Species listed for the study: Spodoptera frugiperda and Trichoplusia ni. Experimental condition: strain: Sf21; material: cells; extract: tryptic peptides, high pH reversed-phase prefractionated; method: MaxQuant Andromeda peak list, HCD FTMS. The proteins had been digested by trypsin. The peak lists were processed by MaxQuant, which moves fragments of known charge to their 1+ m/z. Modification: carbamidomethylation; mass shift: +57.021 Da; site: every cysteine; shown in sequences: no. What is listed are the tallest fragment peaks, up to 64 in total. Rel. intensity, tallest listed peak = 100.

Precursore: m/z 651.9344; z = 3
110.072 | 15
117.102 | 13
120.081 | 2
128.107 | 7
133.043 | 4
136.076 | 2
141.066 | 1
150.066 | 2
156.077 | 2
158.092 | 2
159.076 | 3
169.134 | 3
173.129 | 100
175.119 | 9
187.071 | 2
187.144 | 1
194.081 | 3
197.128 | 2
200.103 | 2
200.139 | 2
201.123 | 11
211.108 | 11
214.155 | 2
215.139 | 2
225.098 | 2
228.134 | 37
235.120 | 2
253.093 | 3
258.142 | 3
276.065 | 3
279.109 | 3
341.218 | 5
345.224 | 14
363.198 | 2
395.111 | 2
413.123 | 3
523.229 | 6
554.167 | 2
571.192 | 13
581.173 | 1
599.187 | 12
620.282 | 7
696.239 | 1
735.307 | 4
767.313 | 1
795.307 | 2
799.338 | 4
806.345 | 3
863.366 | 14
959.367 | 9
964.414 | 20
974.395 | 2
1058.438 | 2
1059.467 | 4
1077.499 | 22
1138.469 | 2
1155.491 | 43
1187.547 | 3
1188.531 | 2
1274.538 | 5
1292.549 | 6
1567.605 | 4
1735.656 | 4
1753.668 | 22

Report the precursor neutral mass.
1952.781 Da, which is the difference m/z − 1.00728 multiplied by 3.

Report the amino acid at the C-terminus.
Arginine, i.e. R.

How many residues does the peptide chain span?
16 residues long.

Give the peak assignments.
175.119  y1
363.198  y3
523.229  y4
799.338  y6
959.367  y7
1058.438  y8
1155.491  y9
1292.549  y10
1567.605  y12
1753.668  y14
201.123  b2
258.142  b3
158.092  y1-NH3
1138.469  y9-NH3
1274.538  y10-H2O
1735.656  y14-H2O
173.129  a2
159.076  internal GE-CO
169.134  internal PV-CO
187.071  internal GE
197.128  internal PV
225.098  internal DH-CO
235.120  internal HP
253.093  internal DH
276.065  internal CD
413.123  internal CDH
110.072  H immonium
120.081  F immonium
133.043  C(cam) immonium

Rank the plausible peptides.
SIGECDHPVCFECSTR - high, 99%

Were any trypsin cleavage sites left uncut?
Count: 0.